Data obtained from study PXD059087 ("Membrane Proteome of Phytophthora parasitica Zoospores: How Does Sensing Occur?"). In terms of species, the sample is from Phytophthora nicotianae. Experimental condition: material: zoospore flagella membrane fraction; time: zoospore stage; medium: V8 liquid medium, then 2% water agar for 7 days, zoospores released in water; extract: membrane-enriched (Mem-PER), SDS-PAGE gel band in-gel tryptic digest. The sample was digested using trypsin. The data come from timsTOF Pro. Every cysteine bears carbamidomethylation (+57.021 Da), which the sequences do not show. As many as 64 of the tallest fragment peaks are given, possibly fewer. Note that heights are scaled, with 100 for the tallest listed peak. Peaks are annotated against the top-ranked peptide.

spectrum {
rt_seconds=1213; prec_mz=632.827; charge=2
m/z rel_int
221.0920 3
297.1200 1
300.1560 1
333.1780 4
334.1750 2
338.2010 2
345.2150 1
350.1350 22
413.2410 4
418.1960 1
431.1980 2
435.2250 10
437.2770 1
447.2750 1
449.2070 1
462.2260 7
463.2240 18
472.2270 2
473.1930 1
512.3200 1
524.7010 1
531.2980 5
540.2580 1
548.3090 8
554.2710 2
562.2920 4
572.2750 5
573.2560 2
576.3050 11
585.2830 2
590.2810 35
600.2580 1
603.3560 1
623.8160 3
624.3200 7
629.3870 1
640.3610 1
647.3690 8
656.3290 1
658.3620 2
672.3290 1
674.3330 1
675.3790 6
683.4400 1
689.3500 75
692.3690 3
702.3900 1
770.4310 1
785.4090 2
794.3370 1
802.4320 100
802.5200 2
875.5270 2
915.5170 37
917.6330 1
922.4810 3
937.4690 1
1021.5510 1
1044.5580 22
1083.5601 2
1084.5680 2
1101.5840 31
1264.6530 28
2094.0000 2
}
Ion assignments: 221.0920 = b(2)+; 300.1560 = internal-GEI; 333.1780 = y(3)+; 350.1350 = b(3)+; 413.2410 = internal-GEIL; 435.2250 = a(4)+; 462.2260 = y(4)+; 463.2240 = b(4)+; 548.3090 = a(5)+; 572.2750 = y(5)-H2O+; 573.2560 = y(5)-NH3+; 576.3050 = b(5)+; 590.2810 = y(5)+; 623.8160 = precursor-H2O++; 624.3200 = precursor-NH3++; 672.3290 = y(6)-NH3+; 675.3790 = b(6)+; 689.3500 = y(6)+; 802.4320 = y(7)+; 915.5170 = y(8)+; 1044.5580 = y(9)+; 1083.5601 = y(10)-H2O+; 1084.5680 = y(10)-NH3+; 1101.5840 = y(10)+; 1264.6530 = precursor+
Candidates, best first:
1. YGEILVQEDAK | very strong
Share of listed intensity explained: 86%
Bonds covered: 8 of 10
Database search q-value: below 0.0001